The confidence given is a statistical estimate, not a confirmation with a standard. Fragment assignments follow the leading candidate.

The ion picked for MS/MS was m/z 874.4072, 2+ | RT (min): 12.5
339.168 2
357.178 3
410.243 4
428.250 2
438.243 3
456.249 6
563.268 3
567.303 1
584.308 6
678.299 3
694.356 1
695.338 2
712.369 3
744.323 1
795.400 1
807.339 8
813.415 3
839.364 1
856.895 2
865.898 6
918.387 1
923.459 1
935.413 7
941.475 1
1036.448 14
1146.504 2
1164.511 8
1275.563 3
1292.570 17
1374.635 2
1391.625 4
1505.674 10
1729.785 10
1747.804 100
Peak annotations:
ion	m/z
b3-H2O	339.17
b3	357.18
a4	428.25
b4-H2O	438.24
b4	456.25
y5	563.27
b5	584.31
y6	678.30
b6-H2O	694.36
b6-NH3	695.34
b6	712.37
b7-H2O	795.40
y7	807.34
b7	813.42
p-NH3^2	865.90
b8-H2O	923.46
b8	941.48
y9	1036.45
y10-H2O	1146.50
y10	1164.51
y11	1292.57
y12	1391.63
y13	1505.67
p	1747.80
Interpretation: ELNVQQTQEDTDEAK (prob. 99%)
Matched intensity: 87% | Bond coverage: 9 of 14 | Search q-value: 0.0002 | Measured neutral mass: 1746.800 Da | Residues whose order the peaks leave open: E1-L2, T11-K15

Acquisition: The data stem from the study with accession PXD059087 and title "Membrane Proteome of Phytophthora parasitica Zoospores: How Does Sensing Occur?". The sample comes from Phytophthora nicotianae. Enzymatic digestion was performed using trypsin. MS/MS acquired on timsTOF Pro.